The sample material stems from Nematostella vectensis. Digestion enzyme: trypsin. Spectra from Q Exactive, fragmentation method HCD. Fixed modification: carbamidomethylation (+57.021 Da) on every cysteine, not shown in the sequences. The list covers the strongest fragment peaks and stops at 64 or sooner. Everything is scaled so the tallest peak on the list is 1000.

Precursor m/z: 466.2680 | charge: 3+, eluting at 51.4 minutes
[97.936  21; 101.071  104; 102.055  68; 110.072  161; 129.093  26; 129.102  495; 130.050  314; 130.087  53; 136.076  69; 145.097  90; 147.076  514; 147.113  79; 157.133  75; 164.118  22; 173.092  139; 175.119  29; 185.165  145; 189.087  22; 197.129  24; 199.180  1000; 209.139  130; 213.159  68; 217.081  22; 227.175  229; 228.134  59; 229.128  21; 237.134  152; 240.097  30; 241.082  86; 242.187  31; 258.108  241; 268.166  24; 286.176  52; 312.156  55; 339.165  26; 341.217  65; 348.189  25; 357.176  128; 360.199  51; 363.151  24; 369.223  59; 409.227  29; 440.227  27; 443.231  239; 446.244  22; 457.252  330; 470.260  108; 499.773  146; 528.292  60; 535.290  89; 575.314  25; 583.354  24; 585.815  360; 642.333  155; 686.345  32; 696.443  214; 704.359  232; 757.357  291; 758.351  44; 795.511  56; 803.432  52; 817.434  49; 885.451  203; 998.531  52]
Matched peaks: y1 at 175.119; y3 at 360.199; y4 at 457.252; y4^2+ at 229.128; y5 at 528.292; y6 at 642.333; y7 at 757.357; y8 at 885.451; y8^2+ at 443.231; y9 at 998.531; y9^2+ at 499.773; y10^2+ at 535.290; y11^2+ at 585.815; b2 at 227.175; y4-NH3 at 440.227; a2 at 199.180; internal TA-CO at 145.097; internal TA at 173.092; internal IK at 242.187; internal ITA-H2O at 268.166; internal ITA at 286.176; immonium Q at 101.071
First choice: LITAIKDNAPGQR (99%)
PTMs: none
Molecular formula: C60H105N19O19
Precursor mass error: -0.9 ppm
Bond coverage: 10 of 12
Further peaks fit a co-eluting peptide: HVLTIPPR, 2+, precursor 466.79. Ions: b2 at 237.134; y3 at 369.223; y5 at 583.354; y6 at 696.443; y7 at 795.511